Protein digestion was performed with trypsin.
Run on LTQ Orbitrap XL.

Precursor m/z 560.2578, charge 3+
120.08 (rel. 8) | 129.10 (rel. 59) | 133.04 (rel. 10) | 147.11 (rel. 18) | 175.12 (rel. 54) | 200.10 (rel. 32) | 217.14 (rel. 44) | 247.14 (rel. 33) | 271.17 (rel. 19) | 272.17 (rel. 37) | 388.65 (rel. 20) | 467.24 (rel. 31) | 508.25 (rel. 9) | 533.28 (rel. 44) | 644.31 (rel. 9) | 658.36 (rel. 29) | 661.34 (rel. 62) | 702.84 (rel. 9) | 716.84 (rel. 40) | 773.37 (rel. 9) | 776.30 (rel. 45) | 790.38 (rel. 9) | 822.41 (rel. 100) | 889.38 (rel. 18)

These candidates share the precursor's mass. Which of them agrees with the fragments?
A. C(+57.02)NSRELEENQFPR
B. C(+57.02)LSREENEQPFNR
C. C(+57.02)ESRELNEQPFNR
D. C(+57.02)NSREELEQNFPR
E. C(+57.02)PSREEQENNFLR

Answer: D
b and y ions with a match: 6 for A, 5 for B, 5 for C, 9 for D and 1 for E.

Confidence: very strong
Identified fragments: 661.34 y5; 175.12 y1; 776.30 b6; 533.28 y4; 272.17 y2; 388.65 b6^2; 889.38 b7; 133.04 a1; 702.84 y11^2; 790.38 y6; 644.31 y5-NH3; 120.08 imm. F